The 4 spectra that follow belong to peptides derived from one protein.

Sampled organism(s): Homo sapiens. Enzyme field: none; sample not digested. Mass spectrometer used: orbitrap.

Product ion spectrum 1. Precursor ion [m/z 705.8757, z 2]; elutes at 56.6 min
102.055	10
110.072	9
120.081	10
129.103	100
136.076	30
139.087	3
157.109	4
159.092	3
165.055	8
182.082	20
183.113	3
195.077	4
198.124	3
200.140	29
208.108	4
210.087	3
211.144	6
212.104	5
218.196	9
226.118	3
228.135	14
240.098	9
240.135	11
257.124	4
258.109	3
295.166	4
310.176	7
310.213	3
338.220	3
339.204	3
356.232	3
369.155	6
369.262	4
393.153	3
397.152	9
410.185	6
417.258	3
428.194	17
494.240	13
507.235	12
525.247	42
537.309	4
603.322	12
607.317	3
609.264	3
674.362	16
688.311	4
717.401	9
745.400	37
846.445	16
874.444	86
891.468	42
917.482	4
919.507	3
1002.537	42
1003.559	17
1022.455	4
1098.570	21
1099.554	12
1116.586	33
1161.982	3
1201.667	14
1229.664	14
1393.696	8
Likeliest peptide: RIFGEAAEKNLY (prob. 0.99)
Fragment ions: 182.082: y1, 295.166: y2, 537.309: y4, 417.258: b3, 603.322: b5, 674.362: b6, 745.400: b7, 874.444: b8, 1002.537: b9, 1116.586: b10, 1229.664: b11, 1098.570: b10-H2O, 1099.554: b10-NH3, 717.401: a7, 846.445: a8, 1201.667: a11, 200.140: int(NL-CO), 228.135: int(NL), 240.098: int(GEA-H2O), 258.109: int(GEA), 356.232: int(KNL), 102.055: Imm-E, 120.081: Imm-F, 136.076: Imm-Y

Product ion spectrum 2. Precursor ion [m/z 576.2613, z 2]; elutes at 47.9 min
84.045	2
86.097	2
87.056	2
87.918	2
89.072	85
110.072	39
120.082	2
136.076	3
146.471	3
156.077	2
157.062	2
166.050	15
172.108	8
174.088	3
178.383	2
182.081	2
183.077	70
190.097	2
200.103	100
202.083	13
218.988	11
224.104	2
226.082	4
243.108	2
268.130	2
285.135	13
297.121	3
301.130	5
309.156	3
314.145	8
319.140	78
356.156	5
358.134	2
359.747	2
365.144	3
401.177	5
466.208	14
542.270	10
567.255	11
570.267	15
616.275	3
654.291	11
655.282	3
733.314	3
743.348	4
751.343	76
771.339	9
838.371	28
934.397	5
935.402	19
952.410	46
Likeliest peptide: AQNSPSTFHY (prob. 0.99)
Fragment ions: 182.081: y1, 319.140: y2, 466.208: y3, 567.255: y4, 654.291: y5, 751.343: y6, 838.371: y7, 952.410: y8, 200.103: b2, 314.145: b3, 401.177: b4, 301.130: y2-H2O, 934.397: y8-H2O, 935.402: y8-NH3, 183.077: b2-NH3, 297.121: b3-NH3, 172.108: a2, 174.088: int(NS-CO), 202.083: int(NS), 243.108: int(QN), 285.135: int(FH), 570.267: int(PSTFH), 84.045: Imm-Q-NH3, 87.056: Imm-N, 110.072: Imm-H, 120.082: Imm-F, 136.076: Imm-Y

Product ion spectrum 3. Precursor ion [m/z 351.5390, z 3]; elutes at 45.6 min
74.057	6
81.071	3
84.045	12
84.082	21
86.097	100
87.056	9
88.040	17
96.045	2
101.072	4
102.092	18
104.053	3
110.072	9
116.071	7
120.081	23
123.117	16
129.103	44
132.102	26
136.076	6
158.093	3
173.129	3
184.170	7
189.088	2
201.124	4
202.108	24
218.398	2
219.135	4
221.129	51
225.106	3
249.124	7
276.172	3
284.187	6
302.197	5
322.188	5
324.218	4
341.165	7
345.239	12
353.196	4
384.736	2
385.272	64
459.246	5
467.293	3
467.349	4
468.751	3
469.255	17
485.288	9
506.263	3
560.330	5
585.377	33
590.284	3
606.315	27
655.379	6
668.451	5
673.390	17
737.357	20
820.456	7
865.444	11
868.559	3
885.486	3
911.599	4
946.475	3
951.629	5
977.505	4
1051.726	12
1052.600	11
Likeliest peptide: TFKEKVTSL (prob. 0.95)
Fragment ions: 132.102: y1, 219.135: y2, 249.124: b2, 506.263: b4, 201.124: y2-H2O, 221.129: a2, 1052.600: p, 84.045: Imm-E-H2O, 84.082: Imm-K-NH3, 86.097: Imm-L/I, 120.081: Imm-F

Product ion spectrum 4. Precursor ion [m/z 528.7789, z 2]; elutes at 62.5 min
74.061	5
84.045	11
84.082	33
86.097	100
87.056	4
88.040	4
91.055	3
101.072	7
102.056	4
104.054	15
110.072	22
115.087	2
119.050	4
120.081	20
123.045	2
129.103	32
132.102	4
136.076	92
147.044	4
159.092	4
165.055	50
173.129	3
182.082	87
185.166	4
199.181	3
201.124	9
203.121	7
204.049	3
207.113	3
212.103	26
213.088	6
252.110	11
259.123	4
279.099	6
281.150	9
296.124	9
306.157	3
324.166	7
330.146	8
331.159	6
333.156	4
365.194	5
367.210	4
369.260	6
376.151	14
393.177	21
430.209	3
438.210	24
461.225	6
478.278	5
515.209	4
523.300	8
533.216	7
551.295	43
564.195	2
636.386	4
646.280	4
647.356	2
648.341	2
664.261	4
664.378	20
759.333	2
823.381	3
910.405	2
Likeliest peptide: SVHNLLPNY (prob. 0.99)
Fragment ions: 182.082: y1, 296.124: y2, 393.177: y3, 324.166: b3, 438.210: b4, 551.295: b5, 664.378: b6, 279.099: y2-NH3, 376.151: y3-NH3, 306.157: b3-H2O, 647.356: b6-NH3, 523.300: a5, 636.386: a6, 212.103: int(PN), 252.110: int(HN), 365.194: int(HNL), 478.278: int(HNLL), 86.097: Imm-L/I, 87.056: Imm-N, 110.072: Imm-H, 136.076: Imm-Y

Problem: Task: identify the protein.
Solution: Neurofibromin (NF1, P21359).